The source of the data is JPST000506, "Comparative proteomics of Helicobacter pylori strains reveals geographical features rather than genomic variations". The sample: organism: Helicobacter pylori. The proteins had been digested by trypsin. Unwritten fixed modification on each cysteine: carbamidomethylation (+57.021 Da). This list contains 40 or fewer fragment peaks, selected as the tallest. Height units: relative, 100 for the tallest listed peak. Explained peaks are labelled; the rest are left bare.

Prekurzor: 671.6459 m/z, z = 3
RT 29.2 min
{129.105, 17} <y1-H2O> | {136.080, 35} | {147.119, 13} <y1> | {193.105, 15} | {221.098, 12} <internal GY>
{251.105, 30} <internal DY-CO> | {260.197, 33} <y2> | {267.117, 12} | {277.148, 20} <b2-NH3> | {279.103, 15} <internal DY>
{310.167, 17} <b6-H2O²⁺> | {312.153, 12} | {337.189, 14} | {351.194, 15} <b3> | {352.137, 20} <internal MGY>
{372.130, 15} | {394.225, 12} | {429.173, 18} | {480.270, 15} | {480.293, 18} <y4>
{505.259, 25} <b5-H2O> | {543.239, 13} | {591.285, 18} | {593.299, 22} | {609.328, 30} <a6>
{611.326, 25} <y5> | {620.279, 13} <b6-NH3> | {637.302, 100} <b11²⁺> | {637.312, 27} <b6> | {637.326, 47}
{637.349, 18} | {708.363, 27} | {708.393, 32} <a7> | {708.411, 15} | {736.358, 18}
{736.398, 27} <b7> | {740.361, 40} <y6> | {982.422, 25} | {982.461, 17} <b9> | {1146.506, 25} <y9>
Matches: {"RHGATNVMDYQEMGYLK": 0.99}
Precursor error: -4.2 ppm | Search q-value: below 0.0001 | Stretches of unproven order: R1-G3, A4-N6, Y10-Q11, G14-Y15